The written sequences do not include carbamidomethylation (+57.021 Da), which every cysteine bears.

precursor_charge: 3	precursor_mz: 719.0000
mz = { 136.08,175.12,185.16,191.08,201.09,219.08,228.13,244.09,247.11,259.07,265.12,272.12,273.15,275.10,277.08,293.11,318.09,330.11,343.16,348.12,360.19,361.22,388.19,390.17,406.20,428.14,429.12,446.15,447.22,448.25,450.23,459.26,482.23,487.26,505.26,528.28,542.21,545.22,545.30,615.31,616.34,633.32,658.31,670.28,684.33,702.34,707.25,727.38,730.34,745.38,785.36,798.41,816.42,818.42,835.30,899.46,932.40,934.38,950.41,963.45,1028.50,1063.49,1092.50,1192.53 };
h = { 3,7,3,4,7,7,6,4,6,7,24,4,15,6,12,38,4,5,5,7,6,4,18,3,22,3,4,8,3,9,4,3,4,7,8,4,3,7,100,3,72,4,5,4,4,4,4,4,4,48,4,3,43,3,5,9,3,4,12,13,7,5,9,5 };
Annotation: 136.08: imm(Y) | 175.12: y1 | 191.08: internal-M[+15.9949]A-28 | 201.09: internal-AE | 219.08: internal-M[+15.9949]A | 228.13: internal-VQ | 244.09: internal-QD | 259.07: internal-EM[+15.9949]-18 | 265.12: a2 | 272.12: internal-AEA | 273.15: y5^2 | 275.10: b2-18 | 277.08: internal-EM[+15.9949] | 293.11: b2 | 318.09: internal-DSD | 330.11: internal-EM[+15.9949]A-18 | 343.16: internal-VQD | 348.12: internal-EM[+15.9949]A | 361.22: y3 | 388.19: b3-18 | 390.17: internal-IEM[+15.9949] | 406.20: b3 | 446.15: internal-QDSD | 448.25: y4 | 450.23: y9-64^2 | 482.23: y9^2 | 487.26: b4-18 | 505.26: b4 | 528.28: y5-17 | 545.30: y5 | 615.31: b5-18 | 616.34: y6 | 633.32: b5 | 727.38: y7-18 | 730.34: b6-18 | 745.38: y7 | 798.41: y8-18 | 816.42: y8 | 899.46: y9-64 | 932.40: b8-18 | 950.41: b8 | 963.45: y9 | 1028.50: y10-64 | 1063.49: b9 | 1092.50: y10 | 1192.53: b10
Assignment: EYIVQDSDIEM[+15.9949]AEAPSSVR (prob. 99%)
Elemental formula: C90H143N23O36S; Calculated monoisotopic mass: 2153.9787 Da; Precursor error: -0.2 ppm; Backbone bonds with an ion: 14 of 18; Source protein: Zinc finger and SCAN domain-containing protein 5A (ZSCAN5A, Q9BUG6); Position in protein: 137-155; Protein's organism: Homo sapiens; Precursor neutral mass: 2153.978 Da

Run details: The sample material stems from Homo sapiens. Digestion protease: trypsin. How were the ions fragmented? By HCD.